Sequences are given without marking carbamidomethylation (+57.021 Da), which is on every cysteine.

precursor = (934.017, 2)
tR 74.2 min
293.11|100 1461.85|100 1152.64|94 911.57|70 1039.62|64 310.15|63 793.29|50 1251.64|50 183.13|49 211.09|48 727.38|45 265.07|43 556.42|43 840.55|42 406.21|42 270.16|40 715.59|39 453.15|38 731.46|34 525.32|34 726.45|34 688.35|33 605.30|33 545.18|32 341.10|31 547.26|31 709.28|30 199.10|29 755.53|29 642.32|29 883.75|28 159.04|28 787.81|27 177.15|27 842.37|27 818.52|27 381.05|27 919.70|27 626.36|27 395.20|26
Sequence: YELPLVIQALTNIEDK[Label:13C(6)15N(2)] (prob. 0.99)
Formula: C79[13C]6H139N17[15N]2O27
Calculated mass: 1866.0230 Da
Bonds covered: 10 of 15
From protein: Sodium-coupled neutral amino acid symporter 2 (SLC38A2, Q96QD8)
Residues: 171-186
Organism: Homo sapiens
Residues whose order the peaks leave open: Y1-E2, P4-L5, N12-E14, D15-K16
Ion assignments: 265.07: a2+ | 270.16: y2+ | 293.11: b2+ | 406.21: b3+ | 626.36: y5+ | 709.28: y6-H2O+ | 715.59: b6+ | 727.38: y6+ | 731.46: y13++ | 787.81: y14++ | 840.55: y7+ | 911.57: y8+ | 1039.62: y9+ | 1152.64: y10+ | 1251.64: y11+ | 1461.85: y13+

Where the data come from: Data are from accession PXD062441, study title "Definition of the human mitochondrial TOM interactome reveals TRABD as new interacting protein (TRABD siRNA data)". The sample material stems from Homo sapiens. Sample conditions: strain: HEK293 Flp-In T-REx; material: whole cell lysate; medium: SILAC DMEM high glucose with 10% dialyzed FBS; time: 72 h after siRNA transfection; silac mix: TRABD siRNA versus non-targeting siRNA. Peptides were generated by digestion with trypsin. Data were collected with HCD fragmentation on Orbitrap Ascend. MS2 resolution: low (0.5 m/z tolerance).